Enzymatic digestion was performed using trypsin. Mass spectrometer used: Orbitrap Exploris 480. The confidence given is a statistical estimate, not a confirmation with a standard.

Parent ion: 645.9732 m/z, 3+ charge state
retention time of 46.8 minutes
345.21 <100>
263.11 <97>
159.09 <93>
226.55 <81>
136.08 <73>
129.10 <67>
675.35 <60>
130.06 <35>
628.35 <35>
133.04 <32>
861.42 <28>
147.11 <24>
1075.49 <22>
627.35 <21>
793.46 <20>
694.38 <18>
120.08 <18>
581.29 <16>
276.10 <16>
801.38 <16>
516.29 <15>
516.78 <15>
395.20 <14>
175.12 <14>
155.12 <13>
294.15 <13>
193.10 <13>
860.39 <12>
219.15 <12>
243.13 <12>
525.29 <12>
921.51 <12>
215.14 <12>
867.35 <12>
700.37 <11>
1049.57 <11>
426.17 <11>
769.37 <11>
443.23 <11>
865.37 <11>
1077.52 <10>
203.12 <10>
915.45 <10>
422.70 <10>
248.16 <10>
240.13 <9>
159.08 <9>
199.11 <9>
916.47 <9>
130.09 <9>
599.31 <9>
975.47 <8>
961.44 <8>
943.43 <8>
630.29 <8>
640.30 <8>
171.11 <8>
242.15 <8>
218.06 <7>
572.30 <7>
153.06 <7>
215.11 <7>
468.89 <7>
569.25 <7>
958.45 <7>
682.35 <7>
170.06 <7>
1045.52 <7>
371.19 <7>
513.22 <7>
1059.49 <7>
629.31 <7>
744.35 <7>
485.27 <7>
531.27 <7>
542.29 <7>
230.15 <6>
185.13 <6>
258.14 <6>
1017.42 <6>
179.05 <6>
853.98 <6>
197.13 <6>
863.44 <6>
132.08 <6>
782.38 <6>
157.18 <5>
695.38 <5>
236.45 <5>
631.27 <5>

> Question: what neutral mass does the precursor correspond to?
1934.898 Da, calculated as (m/z − 1.00728) × 3.

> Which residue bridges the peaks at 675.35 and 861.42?
The observed gap, 186.07, agrees with the residue mass of tryptophan (W), 186.08.

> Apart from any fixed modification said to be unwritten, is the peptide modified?
Yes. Modification list: carbamidomethylation on C8 and carbamidomethylation on C13.

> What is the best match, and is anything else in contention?
KENLGGTC[+57.0215]TNWGC[+57.0215]IPTK
Confidence: 99%

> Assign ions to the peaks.
345.21 (y3); 159.09 (immonium W); 129.10 (y1-H2O); 675.35 (y6); 133.04 (immonium C(cam)); 861.42 (y7); 147.11 (y1); 1075.49 (b10); 581.29 (b6-H2O); 860.39 (b8); 700.37 (b7); 422.70 (y7-NH3(2+)); 248.16 (y2); 240.13 (b2-H2O); 130.09 (y1-NH3); 599.31 (b6); 975.47 (y8); 961.44 (b9); 943.43 (b9-H2O); 640.30 (precursor-NH3(3+)); 958.45 (y8-NH3); 682.35 (b7-H2O); 1059.49 (y9-NH3); 485.27 (b4); 542.29 (b5); 230.15 (a2); 258.14 (b2); 631.27 (b11(2+))

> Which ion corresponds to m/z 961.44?
The signal at m/z 961.44 is annotated b9: the first 9 residues (KENLGGTCT), charge 1+.

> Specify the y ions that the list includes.
y1, y2, y3, y6, y7 and y8.